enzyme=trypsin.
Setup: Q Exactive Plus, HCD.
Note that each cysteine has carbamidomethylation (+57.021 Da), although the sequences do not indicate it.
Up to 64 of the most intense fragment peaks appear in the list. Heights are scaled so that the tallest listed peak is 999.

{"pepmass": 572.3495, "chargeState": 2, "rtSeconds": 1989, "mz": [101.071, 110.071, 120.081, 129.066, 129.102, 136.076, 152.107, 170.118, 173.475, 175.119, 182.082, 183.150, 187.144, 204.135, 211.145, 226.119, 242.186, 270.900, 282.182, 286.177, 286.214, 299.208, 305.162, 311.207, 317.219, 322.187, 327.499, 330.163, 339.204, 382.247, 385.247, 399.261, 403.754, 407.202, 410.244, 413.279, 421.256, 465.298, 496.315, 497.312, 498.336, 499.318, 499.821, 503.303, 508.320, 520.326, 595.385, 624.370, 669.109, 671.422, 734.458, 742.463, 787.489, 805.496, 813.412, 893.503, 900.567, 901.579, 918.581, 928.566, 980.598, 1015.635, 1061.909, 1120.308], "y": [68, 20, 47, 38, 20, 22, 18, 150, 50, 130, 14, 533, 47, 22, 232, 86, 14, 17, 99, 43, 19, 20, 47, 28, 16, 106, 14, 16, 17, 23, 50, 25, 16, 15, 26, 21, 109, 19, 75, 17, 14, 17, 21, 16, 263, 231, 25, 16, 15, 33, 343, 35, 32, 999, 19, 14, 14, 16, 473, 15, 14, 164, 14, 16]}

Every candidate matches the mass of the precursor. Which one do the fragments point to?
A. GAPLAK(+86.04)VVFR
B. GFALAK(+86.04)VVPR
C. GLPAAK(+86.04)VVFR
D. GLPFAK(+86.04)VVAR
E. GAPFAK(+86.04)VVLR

Which one? A, GAPLAK(+86.04)VVFR. Matches (b and y ions) = 14 for A, 1 for B, 9 for C, 1 for D and 6 for E.

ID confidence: strong
Fragment assignments:
101.07 a2
120.08 imm(F)
129.07 b2
175.12 y1
183.15 internal-PL-CO
211.15 internal-PL
226.12 b3
282.18 internal-APL
286.18 internal-AK(+86.04)
305.16 y2-NH3
311.21 a4
322.19 y2
339.20 b4
382.25 a5
385.25 internal-AK(+86.04)V
399.26 internal-LAK(+86.04)
410.24 b5
413.28 internal-K(+86.04)VV
421.26 y3
496.32 internal-PLAK(+86.04)
503.30 y4-NH3
508.32 y8^2
520.33 y4
595.39 internal-PLAK(+86.04)V
624.37 b6
734.46 y5
805.50 y6
918.58 y7
1015.64 y8